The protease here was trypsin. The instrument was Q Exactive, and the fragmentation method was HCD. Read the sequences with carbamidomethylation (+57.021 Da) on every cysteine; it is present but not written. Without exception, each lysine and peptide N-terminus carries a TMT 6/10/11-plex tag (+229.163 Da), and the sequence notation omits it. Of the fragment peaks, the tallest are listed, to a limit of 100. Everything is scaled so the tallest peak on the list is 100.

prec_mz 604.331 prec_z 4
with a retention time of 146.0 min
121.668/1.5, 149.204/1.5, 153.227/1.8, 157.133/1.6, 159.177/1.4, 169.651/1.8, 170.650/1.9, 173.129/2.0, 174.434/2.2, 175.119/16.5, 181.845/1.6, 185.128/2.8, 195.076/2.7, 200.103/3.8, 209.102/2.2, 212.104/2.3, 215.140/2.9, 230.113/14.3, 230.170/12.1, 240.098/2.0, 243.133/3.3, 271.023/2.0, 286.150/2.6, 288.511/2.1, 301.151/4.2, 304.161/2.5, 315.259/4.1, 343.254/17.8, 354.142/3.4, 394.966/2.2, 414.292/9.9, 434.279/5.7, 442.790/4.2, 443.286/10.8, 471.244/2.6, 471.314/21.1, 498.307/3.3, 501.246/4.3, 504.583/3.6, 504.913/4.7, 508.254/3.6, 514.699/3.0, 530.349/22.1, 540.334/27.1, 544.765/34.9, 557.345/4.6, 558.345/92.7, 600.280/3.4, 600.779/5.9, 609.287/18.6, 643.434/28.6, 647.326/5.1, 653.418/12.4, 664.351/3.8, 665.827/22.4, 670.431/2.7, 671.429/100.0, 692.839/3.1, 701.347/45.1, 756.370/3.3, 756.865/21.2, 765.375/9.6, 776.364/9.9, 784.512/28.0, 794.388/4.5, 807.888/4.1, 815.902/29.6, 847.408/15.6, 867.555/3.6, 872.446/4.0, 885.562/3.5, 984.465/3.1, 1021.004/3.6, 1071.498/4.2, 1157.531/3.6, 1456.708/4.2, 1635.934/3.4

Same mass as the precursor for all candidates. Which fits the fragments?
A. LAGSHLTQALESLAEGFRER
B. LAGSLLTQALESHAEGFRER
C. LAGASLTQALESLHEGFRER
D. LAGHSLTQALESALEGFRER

B
A count of matched b and y ions gives 7 for A, 18 for B, 6 for C and 6 for D.

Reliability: 99%
Assignments:
mz,ion
175.119,y1
304.161,y2
664.351,y5
501.246,y8(2+)
544.765,y9(2+)
609.287,y10(2+)
665.827,y11(2+)
701.347,y12(2+)
765.375,y13(2+)
815.902,y14(2+)
872.446,y15(2+)
343.254,b1
414.292,b2
471.314,b3
558.345,b4
671.429,b5
784.512,b6
885.562,b7
286.150,y2-18
647.326,y5-17
776.364,y6-17
847.408,y7-17
984.465,y8-17
1071.498,y9-17
600.280,y10-18(2+)
600.779,y10-17(2+)
692.839,y12-17(2+)
756.370,y13-18(2+)
756.865,y13-17(2+)
540.334,b4-18
653.418,b5-18
867.555,b7-18
315.259,a1
530.349,a4
643.434,a5
157.133,AL-28 internal
185.128,AL internal
200.103,QA internal
209.102,HA internal
212.104,TQ-18 internal
215.140,LT internal
230.113,TQ internal
243.133,LE internal
301.151,TQA internal
354.142,ESH internal
230.170,whole tag